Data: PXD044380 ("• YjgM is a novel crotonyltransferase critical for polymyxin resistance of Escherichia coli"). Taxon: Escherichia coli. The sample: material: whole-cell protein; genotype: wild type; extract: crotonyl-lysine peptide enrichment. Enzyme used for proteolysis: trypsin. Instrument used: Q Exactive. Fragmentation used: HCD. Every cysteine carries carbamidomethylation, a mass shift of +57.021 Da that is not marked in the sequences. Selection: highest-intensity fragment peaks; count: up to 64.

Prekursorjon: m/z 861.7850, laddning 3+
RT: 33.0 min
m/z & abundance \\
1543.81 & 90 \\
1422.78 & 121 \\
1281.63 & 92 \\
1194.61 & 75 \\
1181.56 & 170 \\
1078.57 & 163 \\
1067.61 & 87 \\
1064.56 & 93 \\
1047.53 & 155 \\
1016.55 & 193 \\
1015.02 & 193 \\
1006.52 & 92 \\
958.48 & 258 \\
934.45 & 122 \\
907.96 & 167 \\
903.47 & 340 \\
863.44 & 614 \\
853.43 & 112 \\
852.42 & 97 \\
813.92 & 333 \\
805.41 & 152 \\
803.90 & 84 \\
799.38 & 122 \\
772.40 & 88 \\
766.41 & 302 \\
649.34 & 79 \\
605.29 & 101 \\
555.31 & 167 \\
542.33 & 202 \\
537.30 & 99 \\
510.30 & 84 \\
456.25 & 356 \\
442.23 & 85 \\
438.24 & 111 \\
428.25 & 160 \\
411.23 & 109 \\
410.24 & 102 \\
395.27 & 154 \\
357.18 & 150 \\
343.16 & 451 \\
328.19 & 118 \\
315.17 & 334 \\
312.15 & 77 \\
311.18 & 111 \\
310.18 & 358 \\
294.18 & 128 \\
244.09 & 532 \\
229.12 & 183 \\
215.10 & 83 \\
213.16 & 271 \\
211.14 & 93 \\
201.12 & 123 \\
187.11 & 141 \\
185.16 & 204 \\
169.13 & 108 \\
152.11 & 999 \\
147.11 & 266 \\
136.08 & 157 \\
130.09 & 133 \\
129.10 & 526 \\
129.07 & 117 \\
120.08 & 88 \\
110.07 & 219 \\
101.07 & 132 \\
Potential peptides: {"GADVLVLTSGQTDNK[Crotonyl]IHGTANIYK": 0.99}
Mods: crotonylation on K15 | Backbone bonds with an ion: 13 of 23 | Protein match: Uncharacterized protein YahO (yahO, P75694) | Residues: 66-89 | Protein's organism: Escherichia coli | Residues the ladder does not order: G1-A2, S9-K15, G18-A20, N21-I22
Identified fragments:
101.07  a2
110.07  immonium H
129.07  b2
129.10  y1-H2O
130.09  y1-NH3
136.08  immonium Y
147.11  y1
244.09  b3
310.18  y2
315.17  a4
328.19  int(DVL)
343.16  b4
428.25  a5
438.24  b5-H2O
456.25  b5
537.30  y4
555.31  b6
766.41  y7
903.47  y8
907.96  y16(2+)
958.48  y17(2+)
1015.02  y18(2+)
1016.55  y9
1064.56  y19(2+)